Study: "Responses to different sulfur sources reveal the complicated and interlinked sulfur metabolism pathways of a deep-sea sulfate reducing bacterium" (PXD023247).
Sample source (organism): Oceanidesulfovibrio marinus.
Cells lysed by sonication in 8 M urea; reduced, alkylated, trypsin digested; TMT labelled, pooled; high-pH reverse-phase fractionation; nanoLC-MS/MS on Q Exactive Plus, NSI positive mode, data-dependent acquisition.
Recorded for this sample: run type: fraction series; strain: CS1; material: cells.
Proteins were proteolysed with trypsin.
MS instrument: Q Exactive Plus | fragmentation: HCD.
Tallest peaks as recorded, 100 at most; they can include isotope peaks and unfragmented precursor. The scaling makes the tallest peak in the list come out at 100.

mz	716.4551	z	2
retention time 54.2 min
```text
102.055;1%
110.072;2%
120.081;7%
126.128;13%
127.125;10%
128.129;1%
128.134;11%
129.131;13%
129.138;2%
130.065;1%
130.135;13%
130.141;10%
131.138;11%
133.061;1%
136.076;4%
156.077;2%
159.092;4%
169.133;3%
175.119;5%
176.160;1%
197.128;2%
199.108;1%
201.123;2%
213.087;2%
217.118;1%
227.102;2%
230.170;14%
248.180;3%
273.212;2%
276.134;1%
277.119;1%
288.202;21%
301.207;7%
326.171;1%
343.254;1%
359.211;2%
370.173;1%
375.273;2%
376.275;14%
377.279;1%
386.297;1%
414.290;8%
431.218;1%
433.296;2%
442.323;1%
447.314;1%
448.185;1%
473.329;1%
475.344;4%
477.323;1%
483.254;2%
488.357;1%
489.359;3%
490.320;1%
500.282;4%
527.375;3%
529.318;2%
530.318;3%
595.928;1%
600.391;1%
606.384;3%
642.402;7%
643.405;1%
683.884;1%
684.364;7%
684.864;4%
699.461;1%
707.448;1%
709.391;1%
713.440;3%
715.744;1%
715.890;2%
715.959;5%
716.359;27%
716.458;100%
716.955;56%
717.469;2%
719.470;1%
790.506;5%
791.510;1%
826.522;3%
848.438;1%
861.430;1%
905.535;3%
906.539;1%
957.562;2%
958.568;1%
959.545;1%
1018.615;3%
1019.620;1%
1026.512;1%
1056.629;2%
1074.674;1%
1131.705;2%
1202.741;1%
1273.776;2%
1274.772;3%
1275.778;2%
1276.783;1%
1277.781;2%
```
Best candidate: (tmt)-AIIDALMVK(tmt)
Chance of being right: 0.99
Close rivals: none in contention
Formula: C60[13C]8H120N12[15N]2O16S | Monoisotopic mass: 1430.8937 Da | Precursor mass error: +1.4 ppm | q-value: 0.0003 | Protein: Chemotaxis protein CheA (E8L03_05850, A0ABX6ND03) | Residues: 853-861 | Taxon: Oceanidesulfovibrio marinus | Precursor neutral mass: 1430.896 Da | Specificity: one end was not made by the enzyme | Order taken from the database: none
Fragment matches: [(376.275, "y1 +K(tmt)"), (475.344, "y2 +V"), (606.384, "y3 +M"), (719.470, "y4 +L"), (790.506, "y5 +A"), (905.535, "y6 +D"), (1018.615, "y7 +I"), (1131.705, "y8 +I"), (301.207, "b1 +(tmt)-A"), (414.290, "b2 +I"), (527.375, "b3 +I"), (642.402, "b4 +D"), (713.440, "b5 +A"), (826.522, "b6 +L"), (957.562, "b7 +M"), (1056.629, "b8 +V"), (273.212, "a1"), (386.297, "a2"), (707.448, "p-H2O++"), (716.458, "p++"), (230.170, "cleaved tag"), (126.128, "tag reporter"), (127.125, "tag reporter"), (128.129, "tag reporter"), (128.134, "tag reporter"), (129.131, "tag reporter"), (129.138, "tag reporter"), (130.135, "tag reporter"), (130.141, "tag reporter"), (131.138, "tag reporter"), (377.279, "y1 13C"), (643.405, "b4 13C"), (716.955, "p++ 13C"), (791.510, "y5 13C"), (906.539, "y6 13C"), (958.568, "b7 13C"), (1019.620, "y7 13C")]